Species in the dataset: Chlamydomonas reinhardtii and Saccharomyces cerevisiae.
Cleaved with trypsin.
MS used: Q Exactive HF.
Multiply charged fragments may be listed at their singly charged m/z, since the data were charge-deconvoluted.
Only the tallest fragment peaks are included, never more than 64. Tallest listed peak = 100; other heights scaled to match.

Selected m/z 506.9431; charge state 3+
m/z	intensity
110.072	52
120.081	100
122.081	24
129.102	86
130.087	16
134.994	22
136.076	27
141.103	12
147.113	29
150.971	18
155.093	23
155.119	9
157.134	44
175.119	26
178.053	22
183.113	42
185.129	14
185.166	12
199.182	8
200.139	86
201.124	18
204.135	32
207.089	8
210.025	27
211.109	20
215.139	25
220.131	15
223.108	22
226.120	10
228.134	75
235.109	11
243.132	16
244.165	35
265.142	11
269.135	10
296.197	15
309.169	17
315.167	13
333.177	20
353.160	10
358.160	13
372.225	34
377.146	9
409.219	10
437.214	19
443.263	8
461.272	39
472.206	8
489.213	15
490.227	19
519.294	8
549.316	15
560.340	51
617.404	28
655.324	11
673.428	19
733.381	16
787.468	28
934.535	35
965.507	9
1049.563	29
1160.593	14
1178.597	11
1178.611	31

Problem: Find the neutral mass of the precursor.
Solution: Taking the proton mass 1.00728 off the m/z and then multiplying by 3 gives 1517.807 Da.

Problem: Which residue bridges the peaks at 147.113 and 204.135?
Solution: The step is 57.022; glycine (G) has residue mass 57.021 and matches it.

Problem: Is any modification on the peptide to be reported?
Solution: The answer is no.

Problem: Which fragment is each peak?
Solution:
120.081  immonium F
129.102  y(1)-H2O+
130.087  y(1)-NH3+
147.113  y(1)+
200.139  a(2)+
204.135  y(2)+
211.109  b(2)-NH3+
215.139  internal IE-CO
228.134  b(2)+
243.132  internal IE
315.167  y(3)-H2O+
333.177  y(3)+
358.160  internal IED
377.146  internal DFN
443.263  y(4)-H2O+
461.272  y(4)+
472.206  internal NIED
490.227  internal DFNI
560.340  y(5)+
673.428  y(6)+
787.468  y(7)+
934.535  y(8)+
1049.563  y(9)+
1160.593  y(10)-H2O+
1178.611  y(10)+

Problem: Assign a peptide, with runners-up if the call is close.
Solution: INIEDFNIVKEGK
Chance of being right: 99%
Other candidates: none